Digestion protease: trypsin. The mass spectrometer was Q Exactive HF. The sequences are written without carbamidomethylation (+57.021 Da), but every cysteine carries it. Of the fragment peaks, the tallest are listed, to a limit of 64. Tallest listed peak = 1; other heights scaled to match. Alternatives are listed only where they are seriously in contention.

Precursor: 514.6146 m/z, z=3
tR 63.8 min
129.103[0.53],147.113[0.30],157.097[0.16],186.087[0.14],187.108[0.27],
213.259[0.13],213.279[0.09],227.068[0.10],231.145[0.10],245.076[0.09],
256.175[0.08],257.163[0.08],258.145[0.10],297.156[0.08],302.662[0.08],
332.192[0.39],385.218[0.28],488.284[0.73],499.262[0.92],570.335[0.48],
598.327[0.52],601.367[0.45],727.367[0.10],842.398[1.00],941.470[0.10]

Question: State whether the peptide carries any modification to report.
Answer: No.

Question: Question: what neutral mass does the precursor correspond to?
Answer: From (m/z − 1.00728) × 3 we get 1540.822 Da.

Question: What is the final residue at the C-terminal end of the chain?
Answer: K = lysine.

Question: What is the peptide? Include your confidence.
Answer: RVENVEDVLGVGQK [secure]

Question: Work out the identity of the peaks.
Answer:
| m/z | ion |
|---|---|
| 147.11 | y1 |
| 332.19 | y3 |
| 488.28 | y5 |
| 601.37 | y6 |
| 256.18 | b2 |
| 385.22 | b3 |
| 499.26 | b4 |
| 598.33 | b5 |
| 727.37 | b6 |
| 842.40 | b7 |
| 941.47 | b8 |
| 129.10 | y1-H2O |
| 258.15 | y2-NH3 |
| 570.34 | a5 |
| 157.10 | internal GV |
| 186.09 | internal GQ |
| 227.07 | internal ED-H2O |
| 245.08 | internal ED |